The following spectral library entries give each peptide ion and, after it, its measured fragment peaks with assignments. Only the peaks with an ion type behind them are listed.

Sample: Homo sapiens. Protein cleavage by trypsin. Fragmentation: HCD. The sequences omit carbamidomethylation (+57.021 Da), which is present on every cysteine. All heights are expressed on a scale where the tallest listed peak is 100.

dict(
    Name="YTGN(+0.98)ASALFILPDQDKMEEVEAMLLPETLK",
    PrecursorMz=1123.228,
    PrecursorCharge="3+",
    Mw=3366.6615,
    mz=[237.123, 244.129, 261.160, 265.118, 274.102, 304.129, 310.139, 328.149, 345.141, 361.244, 374.244, 437.167, 441.235, 456.174, 508.204, 577.225, 584.268, 587.340, 648.261, 666.275, 700.425, 761.348, 779.356, 813.511, 908.408, 926.425, 944.555, 1002.506, 1015.586, 1021.500, 1039.502, 1108.544, 1144.630, 1165.088, 1165.586, 1221.641, 1243.710, 1295.173, 1351.716, 1372.735, 1387.236, 1430.753, 1501.787, 1632.816, 2216.101],
    intensity=[13, 14, 9, 12, 6, 5, 5, 5, 7, 7, 6, 10, 5, 7, 5, 7, 7, 100, 8, 6, 22, 10, 7, 14, 8, 6, 12, 7, 16, 8, 9, 46, 16, 20, 37, 14, 11, 17, 11, 10, 6, 7, 10, 10, 13],
    annotation=["a(2)+", "internal-DK", "internal-LF", "b(2)+", "internal-TGN(+0.98)", "b(3)-H2O+", "internal-PET-H2O", "internal-PET", "internal-TGN(+0.98)A", "y(3)+", "internal-LFI", "b(4)+", "internal-LPET", "internal-PDQD", "b(5)+", "b(6)-H2O+", "internal-PDQDK", "y(5)+", "b(7)-H2O+", "b(7)+", "y(6)+", "b(8)-H2O+", "b(8)+", "y(7)+", "b(9)-H2O+", "b(9)+", "y(8)+", "y(17)++", "y(9)+", "b(10)-H2O+", "b(10)+", "y(19)++", "y(10)+", "y(20)++", "y(20)++ isotope", "y(21)++", "y(11)+", "y(22)++", "y(23)++", "y(12)+", "y(24)++", "y(25)++", "y(13)+", "y(14)+", "y(19)+"]
)
Confidence: 99%